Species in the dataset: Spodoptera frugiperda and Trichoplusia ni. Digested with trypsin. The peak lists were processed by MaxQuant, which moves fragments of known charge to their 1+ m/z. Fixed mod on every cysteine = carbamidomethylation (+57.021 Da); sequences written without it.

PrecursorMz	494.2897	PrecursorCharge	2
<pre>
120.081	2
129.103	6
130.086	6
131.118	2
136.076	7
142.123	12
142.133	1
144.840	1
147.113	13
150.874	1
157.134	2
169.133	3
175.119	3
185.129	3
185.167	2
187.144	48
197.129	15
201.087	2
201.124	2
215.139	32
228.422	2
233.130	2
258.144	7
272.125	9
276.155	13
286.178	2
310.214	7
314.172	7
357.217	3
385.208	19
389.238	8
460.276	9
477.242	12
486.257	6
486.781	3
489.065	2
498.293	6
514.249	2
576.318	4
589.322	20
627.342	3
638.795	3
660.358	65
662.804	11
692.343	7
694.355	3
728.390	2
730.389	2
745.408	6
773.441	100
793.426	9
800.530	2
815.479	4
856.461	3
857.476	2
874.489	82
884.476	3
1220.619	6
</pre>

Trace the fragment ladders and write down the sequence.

The precursor, m/z 494.2897 with charge state 2+, has neutral mass 986.565 Da.

y series, read from the C-terminus, starting from water plus a proton (19.018):
y1 147.113: +128.095 = K
y2 276.155: +129.042 = E
y3 389.238: +113.083 = L/I
y4 460.276: +71.038 = A
y5 589.322: +129.046 = E
y6 660.358: +71.036 = A
y7 773.441: +113.083 = L/I
y8 874.489: +101.048 = T
From the last y ion up to MH+: 113.08 = L/I

Calculated mass 986.565 Da; matched peptide ITLAEAIEK. The ladders do not distinguish L from I.

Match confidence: secure, 99%
Annotated peaks: 773.44 y7+, 874.49 y8+, 660.36 y6+, 187.14 a2+, 215.14 b2+, 589.32 y5+, 385.21 internal-LAEA, 197.13 b2-H2O+, 276.16 y2+, 147.11 y1+, 272.13 internal-AEA, 460.28 y4+, 389.24 y3+, 258.14 y2-H2O+, 314.17 internal-LAE, 310.21 b3-H2O+, 130.09 y1-NH3+, 129.10 y1-H2O+, 185.13 internal-LA, 157.13 internal-LA-CO, 201.09 internal-AE, 286.18 internal-TLA